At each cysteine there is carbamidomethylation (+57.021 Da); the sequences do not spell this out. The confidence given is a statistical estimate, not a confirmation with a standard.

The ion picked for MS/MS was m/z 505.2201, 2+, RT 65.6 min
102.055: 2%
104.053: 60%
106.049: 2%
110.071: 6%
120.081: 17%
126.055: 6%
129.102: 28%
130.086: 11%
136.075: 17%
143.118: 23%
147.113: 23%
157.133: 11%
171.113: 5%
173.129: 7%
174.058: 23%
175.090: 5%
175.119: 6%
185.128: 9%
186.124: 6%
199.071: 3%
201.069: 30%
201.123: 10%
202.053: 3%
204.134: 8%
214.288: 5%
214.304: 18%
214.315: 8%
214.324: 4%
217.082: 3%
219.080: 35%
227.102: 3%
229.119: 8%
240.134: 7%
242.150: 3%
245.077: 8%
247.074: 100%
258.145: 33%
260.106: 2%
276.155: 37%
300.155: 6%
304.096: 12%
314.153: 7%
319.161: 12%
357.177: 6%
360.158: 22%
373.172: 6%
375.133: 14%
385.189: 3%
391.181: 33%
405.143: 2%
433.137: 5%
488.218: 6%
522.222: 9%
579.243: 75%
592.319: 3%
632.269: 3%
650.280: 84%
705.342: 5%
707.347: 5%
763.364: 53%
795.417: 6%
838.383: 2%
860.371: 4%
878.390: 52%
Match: MDLAGMDEK
Conf.: high
Alternative assignments: -
Modified residues: none | Elemental formula: C40H68N10O16S2 | Mass error: +0.0 ppm
Fragment matches: Imm-E (102.06), Imm-M (104.05), y1-H2O+ (129.10), y1-NH3+ (130.09), y1+ (147.11), internal-LA-CO (157.13), internal-LA (185.13), internal-DL-CO (201.12), internal-DE-CO (217.08), a2+ (219.08), internal-DL (229.12), internal-LAG (242.15), internal-DE (245.08), b2+ (247.07), y2-H2O+ (258.15), internal-AGM (260.11), y2+ (276.16), internal-DLA (300.16), internal-GMD (304.10), internal-DLAG (357.18), b3+ (360.16), y3-H2O+ (373.17), internal-AGMD (375.13), y3+ (391.18), internal-GMDE (433.14), b5+ (488.22), y4+ (522.22), y5+ (579.24), y6-H2O+ (632.27), y6+ (650.28), y7+ (763.36), y8+ (878.39)

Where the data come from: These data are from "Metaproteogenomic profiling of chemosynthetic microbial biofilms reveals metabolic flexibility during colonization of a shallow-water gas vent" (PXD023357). Conditions of this sample: organism: microbial mat metagenome (Epsilon- and Gammaproteobacteria); material: filamentous microbial biofilm; setting: shallow-water marine gas vent, about 3 m depth; extract: total protein, Laemmli buffer and urea, in-gel trypsin digest; method: label-free nanoLC-MS/MS, C18, Q Exactive HF, data-dependent acquisition. enzyme=trypsin.